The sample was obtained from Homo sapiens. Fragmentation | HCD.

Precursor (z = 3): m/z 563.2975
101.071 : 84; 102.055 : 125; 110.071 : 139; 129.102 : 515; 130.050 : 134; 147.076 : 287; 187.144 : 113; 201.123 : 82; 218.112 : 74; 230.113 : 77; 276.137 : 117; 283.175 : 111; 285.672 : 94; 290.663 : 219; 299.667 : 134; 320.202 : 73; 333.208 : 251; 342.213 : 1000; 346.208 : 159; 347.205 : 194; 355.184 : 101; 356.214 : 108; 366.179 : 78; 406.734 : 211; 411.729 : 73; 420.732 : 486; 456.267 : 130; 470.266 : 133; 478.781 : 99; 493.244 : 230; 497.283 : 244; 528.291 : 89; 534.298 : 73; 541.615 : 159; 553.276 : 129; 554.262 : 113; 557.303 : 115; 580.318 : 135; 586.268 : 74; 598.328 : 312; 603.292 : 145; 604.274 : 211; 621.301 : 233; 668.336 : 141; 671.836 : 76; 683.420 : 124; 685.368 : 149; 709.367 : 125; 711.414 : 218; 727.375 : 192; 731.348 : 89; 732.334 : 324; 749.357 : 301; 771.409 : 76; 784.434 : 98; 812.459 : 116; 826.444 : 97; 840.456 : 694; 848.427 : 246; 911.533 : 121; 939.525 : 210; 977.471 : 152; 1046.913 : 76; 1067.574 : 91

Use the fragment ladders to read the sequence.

The precursor is at m/z 563.2975, its charge is 3+, and its neutral mass is 1686.871 Da.

y ions read from the C-terminal end; the starting point is water plus a proton (19.018):
y1 147.076: +128.058 = Q
y2 218.112: +71.036 = A
y3 346.208: +128.096 = K
y4 493.244: +147.036 = M(+15.99)
y5 621.301: +128.057 = Q
y6 749.357: +128.056 = Q
y7 848.427: +99.070 = V
y8 977.471: +129.044 = E
Between the last y ion and the whole peptide (MH+): 710.41 = residues not identified by this step

b series, reading in from the N-terminus, initial value a proton (1.007):
b? 497.283: +496.276 = residues not identified by this step
b? 598.328: +101.045 = T
b? 711.414: +113.086 = L/I
b? 840.456: +129.042 = E
b? 939.525: +99.069 = V
b? 1067.574: +128.049 = Q

Result: (496.276 Da)TLEVQQM[Oxidation]KAQ, incomplete where a mass is shown. L is written for L/I.

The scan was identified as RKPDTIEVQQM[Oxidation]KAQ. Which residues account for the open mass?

- RKPD: calculated 496.276, observed 496.276
Whole peptide: calculated 1686.872 Da, measured 1686.871.

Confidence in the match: 0.99
Interpreted peaks: imm(Q) (101.071); imm(E) (102.055); y1-NH3 (130.050); y1 (147.076); y2 (218.112); internal M[Oxidation]K (276.137); b5-H2O²⁺ (290.663); b5²⁺ (299.667); y3 (346.208); b6-H2O²⁺ (347.205); b6²⁺ (356.214); b7-H2O²⁺ (411.729); b7²⁺ (420.732); b8²⁺ (470.266); y4 (493.244); b4 (497.283); b9²⁺ (534.298); y5-CH4SO (557.303); b5-H2O (580.318); b5 (598.328); y5-NH3 (604.274); y5 (621.301); b11²⁺ (671.836); a6 (683.420); b6 (711.414); b12-NH3²⁺ (727.375); y6-NH3 (732.334); y6 (749.357); b13²⁺ (771.409); y7-CH4SO (784.434); a7 (812.459); b7 (840.456); y7 (848.427); a8 (911.533); b8 (939.525); y8 (977.471); b9 (1067.574)